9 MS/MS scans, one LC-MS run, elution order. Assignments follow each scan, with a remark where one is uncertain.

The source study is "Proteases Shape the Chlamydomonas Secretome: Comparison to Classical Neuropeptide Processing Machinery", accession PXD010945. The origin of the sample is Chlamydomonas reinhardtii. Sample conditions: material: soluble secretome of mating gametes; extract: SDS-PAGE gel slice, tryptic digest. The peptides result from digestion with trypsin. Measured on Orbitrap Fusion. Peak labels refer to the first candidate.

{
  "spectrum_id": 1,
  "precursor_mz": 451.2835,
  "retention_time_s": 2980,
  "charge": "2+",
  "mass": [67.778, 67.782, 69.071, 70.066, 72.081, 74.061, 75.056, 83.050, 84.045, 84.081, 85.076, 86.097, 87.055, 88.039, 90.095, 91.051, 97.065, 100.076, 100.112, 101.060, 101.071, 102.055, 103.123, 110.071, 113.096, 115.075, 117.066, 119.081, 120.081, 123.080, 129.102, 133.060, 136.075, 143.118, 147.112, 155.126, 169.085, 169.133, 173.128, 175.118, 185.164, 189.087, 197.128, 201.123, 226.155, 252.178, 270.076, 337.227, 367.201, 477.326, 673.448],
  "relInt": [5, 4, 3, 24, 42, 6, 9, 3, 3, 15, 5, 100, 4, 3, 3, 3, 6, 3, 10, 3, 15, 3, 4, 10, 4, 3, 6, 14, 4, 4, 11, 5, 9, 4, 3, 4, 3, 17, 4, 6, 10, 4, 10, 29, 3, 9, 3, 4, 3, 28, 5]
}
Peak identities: none made
Ranked matches: unassigned

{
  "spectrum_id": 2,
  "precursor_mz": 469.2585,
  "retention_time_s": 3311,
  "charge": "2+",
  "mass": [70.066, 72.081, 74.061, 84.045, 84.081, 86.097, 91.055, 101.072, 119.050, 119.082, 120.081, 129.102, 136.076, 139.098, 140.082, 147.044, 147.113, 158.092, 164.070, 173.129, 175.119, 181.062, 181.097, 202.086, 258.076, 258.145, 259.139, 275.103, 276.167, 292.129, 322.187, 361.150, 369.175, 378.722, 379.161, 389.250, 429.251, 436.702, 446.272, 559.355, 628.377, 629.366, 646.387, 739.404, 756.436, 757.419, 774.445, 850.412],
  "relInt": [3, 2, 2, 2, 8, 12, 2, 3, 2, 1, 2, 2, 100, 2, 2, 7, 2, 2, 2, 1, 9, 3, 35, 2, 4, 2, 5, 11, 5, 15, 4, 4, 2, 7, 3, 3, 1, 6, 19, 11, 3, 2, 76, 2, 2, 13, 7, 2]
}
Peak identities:
  136.076 imm Y
  646.387 y6
  446.272 y4
  292.129 b2
  757.419 y7-NH3
  86.097 imm L/I
  275.103 b2-NH3
  175.119 y1
  378.722 y7-H2O(2+)
  774.445 y7
  101.072 imm Q
  628.377 y6-H2O
  72.081 imm V
  74.061 imm T
  629.366 y6-NH3
  756.436 y7-H2O
  84.045 imm Q-NH3
  158.092 y1-NH3
Ranked matches:
  YQVTLSAR (confidence 85%)

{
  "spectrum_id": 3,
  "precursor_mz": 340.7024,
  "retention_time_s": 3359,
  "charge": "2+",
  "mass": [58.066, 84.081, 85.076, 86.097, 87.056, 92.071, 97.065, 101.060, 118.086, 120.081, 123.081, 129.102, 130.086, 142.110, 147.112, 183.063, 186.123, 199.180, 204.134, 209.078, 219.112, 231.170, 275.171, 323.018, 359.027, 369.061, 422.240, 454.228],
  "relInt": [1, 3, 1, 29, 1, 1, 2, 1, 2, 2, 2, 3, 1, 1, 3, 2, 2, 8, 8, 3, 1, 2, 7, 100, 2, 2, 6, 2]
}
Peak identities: none made
Ranked matches: unidentified

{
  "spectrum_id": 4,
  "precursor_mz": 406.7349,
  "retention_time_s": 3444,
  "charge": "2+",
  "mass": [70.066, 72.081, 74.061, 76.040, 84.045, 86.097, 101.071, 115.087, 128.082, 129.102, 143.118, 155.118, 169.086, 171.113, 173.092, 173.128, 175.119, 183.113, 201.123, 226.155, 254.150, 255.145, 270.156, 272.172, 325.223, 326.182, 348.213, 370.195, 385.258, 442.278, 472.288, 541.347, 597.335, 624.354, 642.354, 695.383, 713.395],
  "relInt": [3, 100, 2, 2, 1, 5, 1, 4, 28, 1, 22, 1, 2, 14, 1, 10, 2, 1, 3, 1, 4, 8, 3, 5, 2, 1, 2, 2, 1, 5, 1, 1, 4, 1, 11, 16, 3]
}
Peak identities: none made
Ranked matches: unidentified

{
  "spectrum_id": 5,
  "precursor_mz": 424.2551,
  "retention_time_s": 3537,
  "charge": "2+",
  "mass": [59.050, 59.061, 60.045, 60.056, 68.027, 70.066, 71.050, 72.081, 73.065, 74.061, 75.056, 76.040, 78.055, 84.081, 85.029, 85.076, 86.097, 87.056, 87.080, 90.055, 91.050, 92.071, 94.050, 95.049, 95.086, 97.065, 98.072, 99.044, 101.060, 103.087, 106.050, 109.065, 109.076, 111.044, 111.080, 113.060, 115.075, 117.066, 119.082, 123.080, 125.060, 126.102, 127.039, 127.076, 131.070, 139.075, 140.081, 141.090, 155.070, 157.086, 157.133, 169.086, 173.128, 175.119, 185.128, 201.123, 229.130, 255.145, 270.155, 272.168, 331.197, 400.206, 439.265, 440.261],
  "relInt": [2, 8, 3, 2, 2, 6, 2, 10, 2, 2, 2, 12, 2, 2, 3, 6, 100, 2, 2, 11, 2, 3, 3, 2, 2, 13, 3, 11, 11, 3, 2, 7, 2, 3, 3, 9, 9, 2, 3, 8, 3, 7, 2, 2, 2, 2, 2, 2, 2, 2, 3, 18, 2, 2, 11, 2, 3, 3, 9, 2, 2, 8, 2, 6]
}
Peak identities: none made
Ranked matches: not identified

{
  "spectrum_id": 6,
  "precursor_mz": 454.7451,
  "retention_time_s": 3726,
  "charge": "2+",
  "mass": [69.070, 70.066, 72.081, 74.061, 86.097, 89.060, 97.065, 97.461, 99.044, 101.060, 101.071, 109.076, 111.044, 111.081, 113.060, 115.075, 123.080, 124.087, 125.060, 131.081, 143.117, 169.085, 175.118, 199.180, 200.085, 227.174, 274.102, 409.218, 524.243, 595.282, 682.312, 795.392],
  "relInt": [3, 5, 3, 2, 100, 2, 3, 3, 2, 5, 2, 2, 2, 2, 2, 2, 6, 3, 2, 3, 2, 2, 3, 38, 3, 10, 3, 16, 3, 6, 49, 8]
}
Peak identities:
  86.097 imm L/I
  682.312 y6
  199.180 a2
  409.218 y3
  227.174 b2
  795.392 y7
  175.118 y1
  274.102 ADS internal
Ranked matches:
  LLADSFSR (confidence 40%)

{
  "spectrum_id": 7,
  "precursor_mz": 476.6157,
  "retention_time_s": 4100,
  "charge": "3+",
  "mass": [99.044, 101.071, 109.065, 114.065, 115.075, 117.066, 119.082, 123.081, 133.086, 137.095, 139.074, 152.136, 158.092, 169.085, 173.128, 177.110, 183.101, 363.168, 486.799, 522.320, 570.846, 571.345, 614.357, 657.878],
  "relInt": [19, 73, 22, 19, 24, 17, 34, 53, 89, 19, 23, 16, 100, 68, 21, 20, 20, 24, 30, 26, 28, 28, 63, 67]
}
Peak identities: none made
Ranked matches: unknown

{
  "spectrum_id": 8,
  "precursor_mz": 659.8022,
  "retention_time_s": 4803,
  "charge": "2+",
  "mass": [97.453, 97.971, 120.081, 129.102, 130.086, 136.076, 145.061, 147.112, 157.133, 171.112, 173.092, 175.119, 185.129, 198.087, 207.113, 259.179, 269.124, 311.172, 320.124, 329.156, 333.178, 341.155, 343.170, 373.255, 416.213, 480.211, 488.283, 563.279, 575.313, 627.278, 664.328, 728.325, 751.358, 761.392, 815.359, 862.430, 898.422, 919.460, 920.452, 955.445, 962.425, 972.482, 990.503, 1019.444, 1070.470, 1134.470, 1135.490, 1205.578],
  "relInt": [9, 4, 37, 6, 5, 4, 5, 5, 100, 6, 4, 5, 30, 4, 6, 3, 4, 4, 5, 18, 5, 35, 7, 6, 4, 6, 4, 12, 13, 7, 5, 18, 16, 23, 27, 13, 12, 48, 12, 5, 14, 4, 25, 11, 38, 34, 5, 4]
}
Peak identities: none made
Ranked matches: unknown

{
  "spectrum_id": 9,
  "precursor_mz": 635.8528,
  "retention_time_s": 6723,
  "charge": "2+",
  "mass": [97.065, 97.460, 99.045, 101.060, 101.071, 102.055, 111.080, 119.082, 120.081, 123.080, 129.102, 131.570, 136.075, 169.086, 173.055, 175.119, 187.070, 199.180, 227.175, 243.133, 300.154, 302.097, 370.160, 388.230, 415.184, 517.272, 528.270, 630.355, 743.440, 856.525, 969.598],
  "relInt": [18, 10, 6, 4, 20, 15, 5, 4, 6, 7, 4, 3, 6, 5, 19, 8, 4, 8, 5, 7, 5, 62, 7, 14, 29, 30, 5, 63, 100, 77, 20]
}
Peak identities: none made
Ranked matches: no confident match